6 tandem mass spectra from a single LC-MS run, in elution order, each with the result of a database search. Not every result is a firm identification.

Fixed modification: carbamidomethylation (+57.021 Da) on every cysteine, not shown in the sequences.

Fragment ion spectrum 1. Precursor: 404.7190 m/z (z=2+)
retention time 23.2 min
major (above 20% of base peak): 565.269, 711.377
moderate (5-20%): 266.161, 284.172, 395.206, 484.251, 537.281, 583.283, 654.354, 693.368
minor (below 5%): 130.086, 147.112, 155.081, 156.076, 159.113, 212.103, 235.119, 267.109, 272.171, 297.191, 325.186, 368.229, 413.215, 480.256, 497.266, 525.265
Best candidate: PGGLAEHK
Match confidence: 99%
Share of listed intensity explained: 78%; Backbone bonds with an ion: 7 of 7; Termini: one end was not made by the enzyme
Annotated peaks: 130.086 y1-NH3; 147.112 y1; 155.081 b2; 212.103 b3; 266.161 y2-H2O; 267.109 int(EH); 284.172 y2; 297.191 a4; 325.186 b4; 395.206 y3-H2O; 413.215 y3; 484.251 y4; 525.265 b6; 654.354 y6; 693.368 y7-H2O; 711.377 y7

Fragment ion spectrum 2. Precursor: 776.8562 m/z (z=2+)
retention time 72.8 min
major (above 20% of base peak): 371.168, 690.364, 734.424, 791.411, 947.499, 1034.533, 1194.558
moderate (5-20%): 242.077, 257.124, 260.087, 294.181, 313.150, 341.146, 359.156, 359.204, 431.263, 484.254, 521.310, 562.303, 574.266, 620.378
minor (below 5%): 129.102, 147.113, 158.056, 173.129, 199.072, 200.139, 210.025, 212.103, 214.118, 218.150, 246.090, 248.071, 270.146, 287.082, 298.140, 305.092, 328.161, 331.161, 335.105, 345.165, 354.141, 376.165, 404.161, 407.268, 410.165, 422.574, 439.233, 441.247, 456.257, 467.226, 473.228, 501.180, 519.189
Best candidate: [Carbamyl]-DTVCSGVTGAMNVAK
Match confidence: 75%
Runners-up: other (25%)
Annotated peaks: 129.102 y1-H2O; 147.113 y1; 200.139 y2-H2O; 214.118 int(NV); 218.150 y2; 242.077 b2-H2O; 246.090 int(MN); 248.071 int(CS); 260.087 b2; 287.082 int(CSG-H2O); 305.092 int(CSG); 331.161 a3; 341.146 b3-H2O; 359.156 b3; 404.161 int(VCSG); 431.263 y4; 501.180 b4-H2O; 519.189 b4; 562.303 y5; 690.364 y7; 791.411 y8; 947.499 y10; 1034.533 y11; 1194.558 y12

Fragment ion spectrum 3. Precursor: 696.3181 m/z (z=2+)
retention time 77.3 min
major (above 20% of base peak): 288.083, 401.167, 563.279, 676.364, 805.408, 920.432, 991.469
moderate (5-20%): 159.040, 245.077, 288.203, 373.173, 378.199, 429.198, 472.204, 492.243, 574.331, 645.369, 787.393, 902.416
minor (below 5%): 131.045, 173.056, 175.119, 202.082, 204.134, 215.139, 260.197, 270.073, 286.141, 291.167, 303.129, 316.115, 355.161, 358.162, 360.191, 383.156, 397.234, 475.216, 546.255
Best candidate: [Carbamyl]-DELADEIANSSGK
Match confidence: 90%
Share of listed intensity explained: 91%; Backbone bonds with an ion: 11 of 12
Annotated peaks: 131.045 a1; 159.040 b1; 202.082 int(NS); 204.134 y2; 245.077 int(DE); 270.073 b2-H2O; 288.083 b2; 291.167 y3; 316.115 int(ADE); 358.162 int(DEI); 360.191 y4-H2O; 373.173 a3; 378.199 y4; 383.156 b3-H2O; 401.167 b3; 429.198 int(ELAD); 472.204 b4; 475.216 y5-NH3; 492.243 y5; 546.255 y6-NH3; 563.279 y6; 676.364 y7; 787.393 y8-H2O; 805.408 y8; 902.416 y9-H2O; 920.432 y9; 991.469 y10

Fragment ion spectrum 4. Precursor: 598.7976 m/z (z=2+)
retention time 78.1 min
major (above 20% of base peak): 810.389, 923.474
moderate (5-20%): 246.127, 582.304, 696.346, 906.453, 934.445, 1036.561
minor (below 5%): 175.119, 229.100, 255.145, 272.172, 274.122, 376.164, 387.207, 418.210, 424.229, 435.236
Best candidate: CLLNNFYPR
Match confidence: 99%
Share of listed intensity explained: 96%; Backbone bonds with an ion: 8 of 8; Termini: one end was not made by the enzyme
Annotated peaks: 175.119 y1; 246.127 a2; 255.145 y2-NH3; 272.172 y2; 274.122 b2; 376.164 int(NNF); 387.207 b3; 418.210 y3-NH3; 435.236 y3; 582.304 y4; 696.346 y5; 810.389 y6; 906.453 y7-NH3; 923.474 y7; 1036.561 y8

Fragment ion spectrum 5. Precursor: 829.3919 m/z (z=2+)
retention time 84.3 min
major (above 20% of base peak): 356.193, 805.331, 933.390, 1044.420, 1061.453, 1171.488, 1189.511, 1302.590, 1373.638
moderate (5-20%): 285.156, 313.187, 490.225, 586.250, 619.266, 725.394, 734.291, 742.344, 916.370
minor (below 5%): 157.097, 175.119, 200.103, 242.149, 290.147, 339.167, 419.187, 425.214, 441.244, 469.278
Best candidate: [Carbamyl]-IQALQQQADEAEDR
Match confidence: 80%
Runners-up: other (20%)
Annotated peaks: 157.097 b1; 175.119 y1; 200.103 int(QA); 242.149 int(LQ); 285.156 b2; 290.147 y2; 313.187 int(QAL); 339.167 b3-NH3; 356.193 b3; 419.187 y3; 441.244 int(QALQ); 469.278 b4; 490.225 y4; 586.250 y10-H2O^2; 619.266 y5; 725.394 b6; 734.291 y6; 742.344 y13-H2O^2; 805.331 y7; 916.370 y8-NH3; 933.390 y8; 1044.420 y9-NH3; 1061.453 y9; 1171.488 y10-H2O; 1189.511 y10; 1302.590 y11; 1373.638 y12

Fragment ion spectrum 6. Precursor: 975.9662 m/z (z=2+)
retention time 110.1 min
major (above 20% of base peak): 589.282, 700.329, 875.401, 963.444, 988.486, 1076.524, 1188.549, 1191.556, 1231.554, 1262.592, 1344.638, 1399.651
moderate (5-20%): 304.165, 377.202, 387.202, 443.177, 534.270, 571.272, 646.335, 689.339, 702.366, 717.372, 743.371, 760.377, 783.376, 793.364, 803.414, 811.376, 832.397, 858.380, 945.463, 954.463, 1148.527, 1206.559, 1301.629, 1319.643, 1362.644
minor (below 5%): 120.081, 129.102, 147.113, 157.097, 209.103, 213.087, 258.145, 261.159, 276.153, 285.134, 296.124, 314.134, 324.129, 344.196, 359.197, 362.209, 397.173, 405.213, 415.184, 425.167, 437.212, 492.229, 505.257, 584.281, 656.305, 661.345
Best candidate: [Carbamyl]-LFTFHADICTLPDTEK
Match confidence: 85%
Runners-up: other (15%)
Share of listed intensity explained: 78%; Backbone bonds with an ion: 15 of 15
Annotated peaks: 120.081 F immonium; 129.102 a1; 147.113 y1; 157.097 b1; 209.103 int(HA); 213.087 int(PD); 258.145 y2-H2O; 276.153 y2; 285.134 int(FH); 296.124 int(PDT-H2O); 304.165 b2; 314.134 int(PDT); 324.129 int(HAD); 377.202 y3; 387.202 b3-H2O; 405.213 b3; 437.212 int(HADI); 443.177 int(PDTE); 492.229 y4; 534.270 b4-H2O; 571.272 y5-H2O; 589.282 y5; 661.345 a5; 689.339 b5; 700.329 y12^2; 702.366 y6; 760.377 b6; 803.414 y7; 875.401 b7; 963.444 y8; 988.486 b8; 1076.524 y9; 1148.527 b9; 1191.556 y10; 1231.554 b10-H2O; 1262.592 y11; 1344.638 b11-H2O; 1362.644 b11; 1399.651 y12

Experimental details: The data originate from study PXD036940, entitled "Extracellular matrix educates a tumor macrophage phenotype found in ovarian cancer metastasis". Source species: Homo sapiens. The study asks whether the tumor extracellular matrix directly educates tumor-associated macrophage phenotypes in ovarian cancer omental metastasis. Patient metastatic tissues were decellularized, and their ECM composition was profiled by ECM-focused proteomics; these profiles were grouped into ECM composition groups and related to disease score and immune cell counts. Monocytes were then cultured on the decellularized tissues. Peptides were produced with trypsin as the protease. The instrument used was Q Exactive.